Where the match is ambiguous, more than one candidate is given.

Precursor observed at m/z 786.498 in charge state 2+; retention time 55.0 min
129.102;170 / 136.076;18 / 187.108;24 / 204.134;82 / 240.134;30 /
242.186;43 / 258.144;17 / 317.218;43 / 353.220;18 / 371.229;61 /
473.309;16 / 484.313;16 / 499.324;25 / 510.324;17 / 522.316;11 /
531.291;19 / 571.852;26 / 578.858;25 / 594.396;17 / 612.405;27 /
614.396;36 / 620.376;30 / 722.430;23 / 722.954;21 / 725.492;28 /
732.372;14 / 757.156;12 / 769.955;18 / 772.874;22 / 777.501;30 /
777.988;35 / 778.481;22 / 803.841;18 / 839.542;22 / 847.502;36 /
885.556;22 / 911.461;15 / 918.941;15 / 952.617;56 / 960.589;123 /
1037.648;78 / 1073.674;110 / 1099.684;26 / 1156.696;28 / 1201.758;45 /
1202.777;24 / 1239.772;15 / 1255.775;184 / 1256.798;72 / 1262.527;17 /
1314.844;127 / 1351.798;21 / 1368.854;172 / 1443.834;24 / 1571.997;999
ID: KEIKILNIFGVIKG - near certain, 99%
Modifications: none | Calculated monoisotopic mass: 1570.9810 Da | Matched intensity: 44% | Cleavages seen: 10 of 13 | From protein: Transferrin receptor protein 1 (TFRC, P02786) | Protein positions: 382-395 | Precursor neutral mass: 1570.981 Da
Peak annotations:
| m/z | ion |
|---|---|
| 187.108 | y2-NH3 |
| 204.134 | y2 |
| 240.134 | b2-H2O |
| 242.186 | internal IK |
| 258.144 | b2 |
| 317.218 | y3 |
| 353.220 | b3-H2O |
| 371.229 | b3 |
| 473.309 | y5 |
| 484.313 | internal EIKI |
| 499.324 | b4 |
| 578.858 | b10++ |
| 594.396 | b5-H2O |
| 612.405 | b5 |
| 620.376 | y6 |
| 725.492 | b6 |
| 777.988 | parent-NH3++ |
| 847.502 | y8 |
| 952.617 | b8 |
| 960.589 | y9 |
| 1073.674 | y10 |
| 1099.684 | b9 |
| 1201.758 | y11 |
| 1255.775 | b11 |
| 1314.844 | y12 |
| 1368.854 | b12 |

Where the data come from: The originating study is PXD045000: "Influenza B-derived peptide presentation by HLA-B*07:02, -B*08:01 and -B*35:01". Taxonomy: Homo sapiens. There was no protease digestion in this experiment. For these measurements the instrument was Q Exactive.